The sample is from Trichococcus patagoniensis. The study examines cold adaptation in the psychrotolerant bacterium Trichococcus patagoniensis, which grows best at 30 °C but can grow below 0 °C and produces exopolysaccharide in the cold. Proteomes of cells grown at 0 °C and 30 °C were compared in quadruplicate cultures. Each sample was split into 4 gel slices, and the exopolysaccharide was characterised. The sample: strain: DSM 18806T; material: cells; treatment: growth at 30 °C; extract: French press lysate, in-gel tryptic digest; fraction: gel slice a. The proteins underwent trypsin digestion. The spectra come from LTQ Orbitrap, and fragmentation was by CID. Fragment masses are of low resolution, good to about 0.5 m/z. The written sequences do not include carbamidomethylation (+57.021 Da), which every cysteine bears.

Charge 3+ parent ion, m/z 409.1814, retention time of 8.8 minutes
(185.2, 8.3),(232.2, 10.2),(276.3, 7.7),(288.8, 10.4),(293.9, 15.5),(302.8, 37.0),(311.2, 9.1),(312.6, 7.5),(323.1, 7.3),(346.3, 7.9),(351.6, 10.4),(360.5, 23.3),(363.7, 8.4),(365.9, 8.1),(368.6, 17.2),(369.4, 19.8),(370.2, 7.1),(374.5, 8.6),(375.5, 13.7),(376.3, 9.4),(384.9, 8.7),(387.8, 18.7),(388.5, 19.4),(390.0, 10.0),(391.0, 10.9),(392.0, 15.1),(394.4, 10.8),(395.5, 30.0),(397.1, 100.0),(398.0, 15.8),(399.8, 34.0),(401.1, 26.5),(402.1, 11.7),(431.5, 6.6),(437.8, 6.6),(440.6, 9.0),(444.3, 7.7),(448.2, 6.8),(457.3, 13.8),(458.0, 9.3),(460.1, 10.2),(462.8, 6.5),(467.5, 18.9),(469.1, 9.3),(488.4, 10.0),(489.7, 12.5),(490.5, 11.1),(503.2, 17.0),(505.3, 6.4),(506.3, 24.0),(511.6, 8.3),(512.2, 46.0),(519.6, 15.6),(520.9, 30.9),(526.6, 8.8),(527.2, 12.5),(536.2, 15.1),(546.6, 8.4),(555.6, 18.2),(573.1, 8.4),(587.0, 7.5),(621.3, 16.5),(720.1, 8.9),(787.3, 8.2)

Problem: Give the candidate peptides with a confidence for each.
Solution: AIAM(+15.99)TTDCNGR
Est. probability: 98%
Also possible: nothing close

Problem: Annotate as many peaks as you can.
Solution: 185.2 [b2] | 232.2 [y2] | 311.2 [y5^2] | 346.3 [y3] | 440.6 [b8^2] | 506.3 [y4] | 512.2 [y9-18^2] | 520.9 [y9^2] | 621.3 [y5]